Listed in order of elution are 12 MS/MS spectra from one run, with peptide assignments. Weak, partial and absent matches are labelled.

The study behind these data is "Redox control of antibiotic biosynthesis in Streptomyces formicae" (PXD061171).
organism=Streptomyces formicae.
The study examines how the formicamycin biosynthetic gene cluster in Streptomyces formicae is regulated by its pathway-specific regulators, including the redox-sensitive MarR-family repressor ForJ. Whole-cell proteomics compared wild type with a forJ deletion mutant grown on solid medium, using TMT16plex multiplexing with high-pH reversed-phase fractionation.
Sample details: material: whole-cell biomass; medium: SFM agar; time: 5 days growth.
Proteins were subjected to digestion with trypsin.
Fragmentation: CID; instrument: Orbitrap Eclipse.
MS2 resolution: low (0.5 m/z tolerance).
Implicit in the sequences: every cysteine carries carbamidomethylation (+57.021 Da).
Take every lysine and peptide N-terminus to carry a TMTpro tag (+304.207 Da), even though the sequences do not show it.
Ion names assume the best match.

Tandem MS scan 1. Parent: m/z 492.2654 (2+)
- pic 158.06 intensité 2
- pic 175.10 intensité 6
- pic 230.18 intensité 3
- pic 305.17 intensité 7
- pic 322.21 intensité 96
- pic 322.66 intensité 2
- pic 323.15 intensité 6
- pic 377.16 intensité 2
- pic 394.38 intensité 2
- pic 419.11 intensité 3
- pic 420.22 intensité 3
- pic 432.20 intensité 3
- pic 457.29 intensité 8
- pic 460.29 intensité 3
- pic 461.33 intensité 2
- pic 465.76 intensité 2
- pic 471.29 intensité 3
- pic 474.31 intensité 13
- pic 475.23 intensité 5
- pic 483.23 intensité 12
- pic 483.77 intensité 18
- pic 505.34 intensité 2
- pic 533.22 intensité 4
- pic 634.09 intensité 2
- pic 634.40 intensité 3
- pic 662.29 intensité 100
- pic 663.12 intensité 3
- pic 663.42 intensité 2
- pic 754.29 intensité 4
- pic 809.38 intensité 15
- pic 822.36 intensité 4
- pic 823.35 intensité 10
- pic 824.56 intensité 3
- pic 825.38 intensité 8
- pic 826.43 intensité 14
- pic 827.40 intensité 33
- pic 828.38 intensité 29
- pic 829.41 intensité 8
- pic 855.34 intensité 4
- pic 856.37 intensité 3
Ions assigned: y1-17 (158.06); y1 (175.10); y2-17 (305.17); y2 (322.21); b2 (419.11); p-18^2+ (483.23); b4 (533.22); a5 (634.40); b5 (662.29); b5 M+1 (663.12); b6 (809.38)
What it could be: {"GGGGEFR": 0.50}

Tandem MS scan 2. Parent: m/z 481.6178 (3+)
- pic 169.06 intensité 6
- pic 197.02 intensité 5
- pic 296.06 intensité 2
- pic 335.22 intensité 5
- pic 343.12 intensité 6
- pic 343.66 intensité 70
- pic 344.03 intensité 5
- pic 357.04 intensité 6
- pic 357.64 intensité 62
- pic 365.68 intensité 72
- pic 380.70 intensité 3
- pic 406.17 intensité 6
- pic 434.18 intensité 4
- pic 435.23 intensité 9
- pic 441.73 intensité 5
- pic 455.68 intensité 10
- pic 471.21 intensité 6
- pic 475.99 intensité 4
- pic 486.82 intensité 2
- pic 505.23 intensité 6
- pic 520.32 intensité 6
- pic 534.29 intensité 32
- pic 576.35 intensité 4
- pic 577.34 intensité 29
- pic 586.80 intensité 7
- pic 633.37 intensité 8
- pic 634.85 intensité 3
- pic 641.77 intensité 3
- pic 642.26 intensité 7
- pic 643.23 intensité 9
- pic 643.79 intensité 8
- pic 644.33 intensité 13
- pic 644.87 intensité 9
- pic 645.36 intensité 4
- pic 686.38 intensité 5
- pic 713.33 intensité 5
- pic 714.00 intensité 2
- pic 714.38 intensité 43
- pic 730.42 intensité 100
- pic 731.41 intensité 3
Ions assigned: none made
What it could be: no confident match

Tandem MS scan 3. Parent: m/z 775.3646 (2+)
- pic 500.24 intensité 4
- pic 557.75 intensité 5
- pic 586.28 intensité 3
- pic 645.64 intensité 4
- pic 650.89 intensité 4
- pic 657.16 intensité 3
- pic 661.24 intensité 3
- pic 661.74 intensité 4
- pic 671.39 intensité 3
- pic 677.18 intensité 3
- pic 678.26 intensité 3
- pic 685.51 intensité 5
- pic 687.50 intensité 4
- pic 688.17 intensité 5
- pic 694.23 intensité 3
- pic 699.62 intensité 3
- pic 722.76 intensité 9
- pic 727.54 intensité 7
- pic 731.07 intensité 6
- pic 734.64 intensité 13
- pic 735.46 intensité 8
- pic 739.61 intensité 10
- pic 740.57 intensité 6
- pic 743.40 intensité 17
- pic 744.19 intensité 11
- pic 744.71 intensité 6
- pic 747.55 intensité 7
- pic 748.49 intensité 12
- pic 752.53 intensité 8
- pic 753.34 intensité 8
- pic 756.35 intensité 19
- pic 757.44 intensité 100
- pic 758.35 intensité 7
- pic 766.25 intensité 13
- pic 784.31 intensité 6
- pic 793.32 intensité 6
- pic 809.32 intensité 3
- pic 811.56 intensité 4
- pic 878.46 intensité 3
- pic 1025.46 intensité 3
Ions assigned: none made
What it could be: none found

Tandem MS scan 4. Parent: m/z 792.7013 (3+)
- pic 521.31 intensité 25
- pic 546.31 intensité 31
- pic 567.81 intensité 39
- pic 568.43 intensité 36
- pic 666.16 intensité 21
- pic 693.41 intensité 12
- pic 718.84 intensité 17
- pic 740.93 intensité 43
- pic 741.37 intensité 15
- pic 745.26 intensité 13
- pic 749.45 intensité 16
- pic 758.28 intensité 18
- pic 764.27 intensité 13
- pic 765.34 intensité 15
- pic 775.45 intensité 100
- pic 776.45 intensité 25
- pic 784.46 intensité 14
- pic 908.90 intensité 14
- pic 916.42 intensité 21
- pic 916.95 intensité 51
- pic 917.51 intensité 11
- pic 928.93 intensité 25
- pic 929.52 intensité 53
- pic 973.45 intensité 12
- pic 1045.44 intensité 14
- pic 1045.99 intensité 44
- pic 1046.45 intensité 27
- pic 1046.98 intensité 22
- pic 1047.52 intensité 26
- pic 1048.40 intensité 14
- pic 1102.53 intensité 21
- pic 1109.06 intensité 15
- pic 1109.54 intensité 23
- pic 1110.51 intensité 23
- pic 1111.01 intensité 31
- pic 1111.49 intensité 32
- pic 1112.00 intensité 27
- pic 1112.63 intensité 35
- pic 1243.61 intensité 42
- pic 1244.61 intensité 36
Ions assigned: none made
What it could be: no reliable match

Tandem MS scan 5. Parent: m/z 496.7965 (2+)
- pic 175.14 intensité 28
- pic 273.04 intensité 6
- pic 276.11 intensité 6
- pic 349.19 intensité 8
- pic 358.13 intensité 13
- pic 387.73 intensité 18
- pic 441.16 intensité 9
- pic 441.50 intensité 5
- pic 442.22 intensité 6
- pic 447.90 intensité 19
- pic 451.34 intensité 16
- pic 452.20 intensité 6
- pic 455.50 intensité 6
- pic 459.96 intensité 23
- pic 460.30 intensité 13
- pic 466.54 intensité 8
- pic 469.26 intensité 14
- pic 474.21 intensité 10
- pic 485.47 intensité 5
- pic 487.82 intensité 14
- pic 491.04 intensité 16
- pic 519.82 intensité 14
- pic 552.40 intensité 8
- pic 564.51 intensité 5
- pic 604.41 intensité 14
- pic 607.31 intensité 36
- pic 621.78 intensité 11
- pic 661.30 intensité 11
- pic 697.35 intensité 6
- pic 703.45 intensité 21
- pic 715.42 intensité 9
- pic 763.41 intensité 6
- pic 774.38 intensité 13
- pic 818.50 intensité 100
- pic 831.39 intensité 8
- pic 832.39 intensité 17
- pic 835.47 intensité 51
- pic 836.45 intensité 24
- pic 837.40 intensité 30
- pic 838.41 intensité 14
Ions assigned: none made
What it could be: no confident match

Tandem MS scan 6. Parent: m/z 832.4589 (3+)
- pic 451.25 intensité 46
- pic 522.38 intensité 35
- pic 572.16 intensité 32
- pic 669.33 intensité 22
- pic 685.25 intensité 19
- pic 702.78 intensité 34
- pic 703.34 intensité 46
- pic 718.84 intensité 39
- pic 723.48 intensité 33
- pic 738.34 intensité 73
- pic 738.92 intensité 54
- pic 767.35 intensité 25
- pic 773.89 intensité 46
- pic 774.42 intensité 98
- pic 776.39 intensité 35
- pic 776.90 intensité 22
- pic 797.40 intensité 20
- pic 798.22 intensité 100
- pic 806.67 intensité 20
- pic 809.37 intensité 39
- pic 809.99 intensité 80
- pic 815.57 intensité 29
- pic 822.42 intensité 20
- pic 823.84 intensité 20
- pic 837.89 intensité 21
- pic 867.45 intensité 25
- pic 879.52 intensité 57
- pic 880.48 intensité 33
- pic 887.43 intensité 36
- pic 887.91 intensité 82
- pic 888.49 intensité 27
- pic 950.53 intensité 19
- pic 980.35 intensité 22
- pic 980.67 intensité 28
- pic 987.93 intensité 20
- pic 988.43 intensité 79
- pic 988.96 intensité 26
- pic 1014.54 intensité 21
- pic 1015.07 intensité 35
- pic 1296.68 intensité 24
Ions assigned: none made
What it could be: unidentified

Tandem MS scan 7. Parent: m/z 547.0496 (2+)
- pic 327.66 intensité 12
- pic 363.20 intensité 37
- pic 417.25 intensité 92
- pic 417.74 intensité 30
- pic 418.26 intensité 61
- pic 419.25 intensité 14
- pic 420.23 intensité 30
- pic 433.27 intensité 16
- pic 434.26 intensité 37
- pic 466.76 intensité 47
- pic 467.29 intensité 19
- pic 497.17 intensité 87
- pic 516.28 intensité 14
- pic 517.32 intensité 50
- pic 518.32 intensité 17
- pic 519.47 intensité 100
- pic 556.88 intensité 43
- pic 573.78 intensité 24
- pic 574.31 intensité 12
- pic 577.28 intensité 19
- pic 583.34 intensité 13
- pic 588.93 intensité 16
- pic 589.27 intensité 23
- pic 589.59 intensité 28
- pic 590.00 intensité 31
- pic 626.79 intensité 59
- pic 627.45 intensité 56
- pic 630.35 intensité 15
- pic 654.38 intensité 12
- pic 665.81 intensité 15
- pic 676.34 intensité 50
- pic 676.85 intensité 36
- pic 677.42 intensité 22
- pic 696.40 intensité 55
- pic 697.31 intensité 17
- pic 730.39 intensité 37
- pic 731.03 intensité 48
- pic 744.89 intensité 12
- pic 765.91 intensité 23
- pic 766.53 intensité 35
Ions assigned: none made
What it could be: no peptide assigned

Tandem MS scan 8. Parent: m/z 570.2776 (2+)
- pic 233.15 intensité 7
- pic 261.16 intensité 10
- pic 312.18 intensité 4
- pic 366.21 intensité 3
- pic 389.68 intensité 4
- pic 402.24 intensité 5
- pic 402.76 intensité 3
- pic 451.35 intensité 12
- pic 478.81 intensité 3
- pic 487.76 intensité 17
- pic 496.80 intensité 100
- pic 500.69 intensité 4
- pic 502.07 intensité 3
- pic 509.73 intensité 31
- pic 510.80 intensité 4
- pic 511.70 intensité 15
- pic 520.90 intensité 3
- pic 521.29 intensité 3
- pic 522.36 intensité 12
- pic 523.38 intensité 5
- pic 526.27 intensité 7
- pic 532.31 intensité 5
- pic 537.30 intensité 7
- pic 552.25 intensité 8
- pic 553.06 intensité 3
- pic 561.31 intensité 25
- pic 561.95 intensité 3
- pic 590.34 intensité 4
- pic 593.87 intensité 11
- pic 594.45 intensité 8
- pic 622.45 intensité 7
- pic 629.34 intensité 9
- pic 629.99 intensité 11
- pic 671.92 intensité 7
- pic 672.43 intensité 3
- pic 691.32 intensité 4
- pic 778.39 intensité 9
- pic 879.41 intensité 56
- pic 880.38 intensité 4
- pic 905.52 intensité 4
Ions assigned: none made
What it could be: unknown

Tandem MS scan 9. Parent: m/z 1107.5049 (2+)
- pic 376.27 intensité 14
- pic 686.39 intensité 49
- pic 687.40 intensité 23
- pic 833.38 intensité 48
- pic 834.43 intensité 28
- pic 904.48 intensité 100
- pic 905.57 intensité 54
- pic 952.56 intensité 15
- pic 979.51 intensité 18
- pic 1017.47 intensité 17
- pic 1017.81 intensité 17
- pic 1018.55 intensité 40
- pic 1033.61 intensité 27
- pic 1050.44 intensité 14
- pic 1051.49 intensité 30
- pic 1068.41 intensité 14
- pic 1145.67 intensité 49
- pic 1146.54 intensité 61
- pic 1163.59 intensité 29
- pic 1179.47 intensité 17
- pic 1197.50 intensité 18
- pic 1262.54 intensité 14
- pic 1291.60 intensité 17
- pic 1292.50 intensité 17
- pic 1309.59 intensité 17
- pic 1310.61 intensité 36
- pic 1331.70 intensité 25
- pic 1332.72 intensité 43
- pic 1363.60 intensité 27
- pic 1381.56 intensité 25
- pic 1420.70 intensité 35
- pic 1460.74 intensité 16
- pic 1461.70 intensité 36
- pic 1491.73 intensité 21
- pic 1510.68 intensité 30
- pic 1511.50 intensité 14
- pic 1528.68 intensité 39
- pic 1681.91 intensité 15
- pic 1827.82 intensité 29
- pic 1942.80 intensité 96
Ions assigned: none made
What it could be: none found

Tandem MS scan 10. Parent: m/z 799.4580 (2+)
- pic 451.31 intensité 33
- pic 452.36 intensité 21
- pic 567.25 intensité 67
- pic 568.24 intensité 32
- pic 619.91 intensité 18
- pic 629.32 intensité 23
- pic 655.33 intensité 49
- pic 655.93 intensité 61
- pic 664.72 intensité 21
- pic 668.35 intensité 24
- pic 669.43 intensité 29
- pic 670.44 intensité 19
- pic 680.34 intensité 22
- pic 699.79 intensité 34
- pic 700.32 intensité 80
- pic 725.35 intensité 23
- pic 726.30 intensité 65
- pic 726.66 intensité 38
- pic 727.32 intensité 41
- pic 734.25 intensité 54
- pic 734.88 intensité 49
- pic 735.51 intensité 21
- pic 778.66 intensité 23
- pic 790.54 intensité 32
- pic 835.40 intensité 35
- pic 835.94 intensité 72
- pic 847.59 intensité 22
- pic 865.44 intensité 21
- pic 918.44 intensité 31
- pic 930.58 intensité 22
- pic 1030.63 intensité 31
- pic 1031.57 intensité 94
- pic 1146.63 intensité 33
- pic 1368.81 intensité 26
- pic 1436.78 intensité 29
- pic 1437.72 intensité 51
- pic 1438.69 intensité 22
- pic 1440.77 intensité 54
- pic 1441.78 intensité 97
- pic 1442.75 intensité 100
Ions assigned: none made
What it could be: not identified

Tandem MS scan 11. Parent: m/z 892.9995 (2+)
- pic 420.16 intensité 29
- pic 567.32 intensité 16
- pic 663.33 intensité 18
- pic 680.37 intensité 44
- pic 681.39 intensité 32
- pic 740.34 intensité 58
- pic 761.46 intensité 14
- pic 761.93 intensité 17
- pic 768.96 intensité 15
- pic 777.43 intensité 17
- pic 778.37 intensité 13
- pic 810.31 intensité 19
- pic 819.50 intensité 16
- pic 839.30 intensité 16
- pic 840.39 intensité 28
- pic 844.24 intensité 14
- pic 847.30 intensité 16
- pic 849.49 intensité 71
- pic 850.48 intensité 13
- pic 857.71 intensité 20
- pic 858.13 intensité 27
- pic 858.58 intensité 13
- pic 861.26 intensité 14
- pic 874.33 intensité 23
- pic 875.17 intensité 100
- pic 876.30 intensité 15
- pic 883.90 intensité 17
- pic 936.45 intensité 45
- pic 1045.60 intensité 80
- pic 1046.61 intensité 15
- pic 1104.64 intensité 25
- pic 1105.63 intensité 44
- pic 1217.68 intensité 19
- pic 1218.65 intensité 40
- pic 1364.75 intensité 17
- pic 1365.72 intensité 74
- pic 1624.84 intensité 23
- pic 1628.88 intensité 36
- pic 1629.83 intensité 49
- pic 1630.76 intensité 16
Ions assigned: none made
What it could be: no reliable match

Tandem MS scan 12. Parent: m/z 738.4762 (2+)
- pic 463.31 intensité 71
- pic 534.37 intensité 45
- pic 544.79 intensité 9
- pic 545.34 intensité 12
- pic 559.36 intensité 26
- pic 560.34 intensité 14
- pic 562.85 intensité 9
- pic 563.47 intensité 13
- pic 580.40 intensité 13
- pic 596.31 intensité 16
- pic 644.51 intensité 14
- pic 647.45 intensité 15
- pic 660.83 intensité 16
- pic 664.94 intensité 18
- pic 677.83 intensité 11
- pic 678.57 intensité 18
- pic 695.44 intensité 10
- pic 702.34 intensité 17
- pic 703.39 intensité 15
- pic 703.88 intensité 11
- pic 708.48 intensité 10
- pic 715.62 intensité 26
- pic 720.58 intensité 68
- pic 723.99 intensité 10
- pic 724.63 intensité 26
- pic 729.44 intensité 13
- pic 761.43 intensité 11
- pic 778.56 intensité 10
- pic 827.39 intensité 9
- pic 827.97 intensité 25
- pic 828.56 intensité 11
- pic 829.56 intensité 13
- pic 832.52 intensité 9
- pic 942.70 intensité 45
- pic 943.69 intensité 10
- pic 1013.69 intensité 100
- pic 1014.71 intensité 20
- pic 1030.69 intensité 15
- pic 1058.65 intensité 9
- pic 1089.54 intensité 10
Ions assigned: none made
What it could be: no peptide assigned